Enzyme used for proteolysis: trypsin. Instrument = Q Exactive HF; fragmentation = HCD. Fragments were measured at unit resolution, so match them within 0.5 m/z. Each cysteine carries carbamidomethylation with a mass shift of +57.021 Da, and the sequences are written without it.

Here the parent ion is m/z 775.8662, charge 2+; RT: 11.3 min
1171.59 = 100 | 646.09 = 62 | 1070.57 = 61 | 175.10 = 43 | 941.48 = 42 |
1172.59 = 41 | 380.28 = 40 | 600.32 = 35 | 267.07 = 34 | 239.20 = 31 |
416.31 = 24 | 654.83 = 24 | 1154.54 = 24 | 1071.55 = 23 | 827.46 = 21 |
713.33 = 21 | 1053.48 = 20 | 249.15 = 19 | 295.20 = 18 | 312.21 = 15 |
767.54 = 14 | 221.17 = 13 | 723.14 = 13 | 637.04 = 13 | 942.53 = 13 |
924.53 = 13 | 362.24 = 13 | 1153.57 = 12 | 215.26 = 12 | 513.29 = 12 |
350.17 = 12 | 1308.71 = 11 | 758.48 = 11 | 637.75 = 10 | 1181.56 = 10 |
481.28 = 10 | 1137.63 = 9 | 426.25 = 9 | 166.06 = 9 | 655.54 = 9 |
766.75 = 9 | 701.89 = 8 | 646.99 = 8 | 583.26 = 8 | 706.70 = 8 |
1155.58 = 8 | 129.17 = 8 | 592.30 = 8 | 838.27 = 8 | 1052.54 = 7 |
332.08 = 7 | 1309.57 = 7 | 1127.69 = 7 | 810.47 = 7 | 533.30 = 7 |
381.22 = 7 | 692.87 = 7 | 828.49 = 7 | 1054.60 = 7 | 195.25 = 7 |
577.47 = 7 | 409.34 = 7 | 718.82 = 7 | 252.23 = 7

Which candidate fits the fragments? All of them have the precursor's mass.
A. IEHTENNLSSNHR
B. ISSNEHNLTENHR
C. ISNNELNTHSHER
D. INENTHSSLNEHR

Answer: A
Matched fragment ions of the b and y series: 16 for A, 3 for B, 2 for C and 2 for D.

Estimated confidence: high
Peak labels: 1171.59 = y10 | 1070.57 = y9 | 175.10 = y1 | 941.48 = y8 | 1172.59 = y10 isotope | 380.28 = b3 | 600.32 = y5 | 654.83 = y11 2+ | 1154.54 = y10-NH3 | 1071.55 = y9 isotope | 827.46 = y7 | 713.33 = y6 | 1053.48 = y9-NH3 | 295.20 = y2-NH3 | 312.21 = y2 | 942.53 = y8 isotope | 924.53 = y8-NH3 | 362.24 = b3-H2O | 1153.57 = y10-H2O | 215.26 = a2 | 513.29 = y4 | 1308.71 = y11 | 481.28 = b4 | 426.25 = y3 | 766.75 = precursor-H2O 2+ | 583.26 = y5-NH3 | 1155.58 = y10-NH3 isotope | 592.30 = b5-H2O | 838.27 = b7 | 1052.54 = y9-H2O | 1309.57 = y11 isotope | 381.22 = b3 isotope | 828.49 = y7 isotope | 1054.60 = y9-NH3 isotope | 577.47 = y10-H2O 2+ | 409.34 = y3-NH3